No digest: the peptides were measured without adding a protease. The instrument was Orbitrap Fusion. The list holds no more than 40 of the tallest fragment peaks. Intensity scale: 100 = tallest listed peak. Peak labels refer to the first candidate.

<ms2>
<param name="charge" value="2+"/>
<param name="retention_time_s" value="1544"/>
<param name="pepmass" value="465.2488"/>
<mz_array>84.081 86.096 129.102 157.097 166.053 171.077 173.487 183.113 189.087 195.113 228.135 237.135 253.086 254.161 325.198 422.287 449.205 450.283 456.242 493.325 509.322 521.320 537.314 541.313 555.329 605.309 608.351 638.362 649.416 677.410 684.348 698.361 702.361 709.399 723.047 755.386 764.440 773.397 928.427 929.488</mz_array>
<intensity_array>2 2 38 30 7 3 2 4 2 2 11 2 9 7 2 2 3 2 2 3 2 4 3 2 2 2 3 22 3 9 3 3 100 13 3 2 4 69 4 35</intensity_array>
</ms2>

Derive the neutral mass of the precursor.
928.483 Da [(m/z − 1.00728) × 2].

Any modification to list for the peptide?
Yes. What should be reported: oxidation on M9.

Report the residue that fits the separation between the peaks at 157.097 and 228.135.
Peak-to-peak difference 71.038; matches alanine (A), residue mass 71.037.

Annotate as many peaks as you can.
129.102 a2
157.097 b2
166.053 y1
189.087 y2-CH4SO
228.135 b3
253.086 y2
254.161 int(PR)
325.198 int(APR)
449.205 y4
450.283 int(PRPV)
456.242 precursor-H2O^2
537.314 int(PRPVS)
541.313 y5-CH4SO
605.309 y5
638.362 y6-CH4SO
649.416 a7
677.410 b7
684.348 y6-H2O
702.361 y6
709.399 y7-CH4SO
755.386 y7-H2O
764.440 b8
773.397 y7
929.488 precursor

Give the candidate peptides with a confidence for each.
GVAPRPVSM[Oxidation]
Conf.: 0.99